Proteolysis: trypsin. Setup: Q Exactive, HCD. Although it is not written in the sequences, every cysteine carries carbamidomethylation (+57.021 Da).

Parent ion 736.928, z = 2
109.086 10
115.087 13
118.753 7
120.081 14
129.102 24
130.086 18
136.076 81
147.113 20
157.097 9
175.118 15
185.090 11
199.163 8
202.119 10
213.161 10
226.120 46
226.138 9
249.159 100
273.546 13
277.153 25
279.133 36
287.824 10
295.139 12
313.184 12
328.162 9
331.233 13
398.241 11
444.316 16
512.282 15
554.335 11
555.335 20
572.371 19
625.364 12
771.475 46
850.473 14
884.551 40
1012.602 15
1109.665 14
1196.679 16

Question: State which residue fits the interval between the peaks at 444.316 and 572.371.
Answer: Taking the difference yields 128.055, in agreement with glutamine (Q), residue mass 128.059.

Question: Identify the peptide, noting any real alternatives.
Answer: YISPQIAQQLAIK
Assignment confidence: 99%

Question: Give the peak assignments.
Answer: 147.113 is y1; 331.233 is y3; 444.316 is y4; 572.371 is y5; 771.475 is y7; 884.551 is y8; 1012.602 is y9; 1109.665 is y10; 555.335 is y10++; 1196.679 is y11; 277.153 is b2; 129.102 is y1-H2O; 130.086 is y1-NH3; 249.159 is a2; 157.097 is int(SP-CO); 185.090 is int(SP); 226.120 is int(PQ); 313.184 is int(QIA); 328.162 is int(AQQ); 136.076 is immonium Y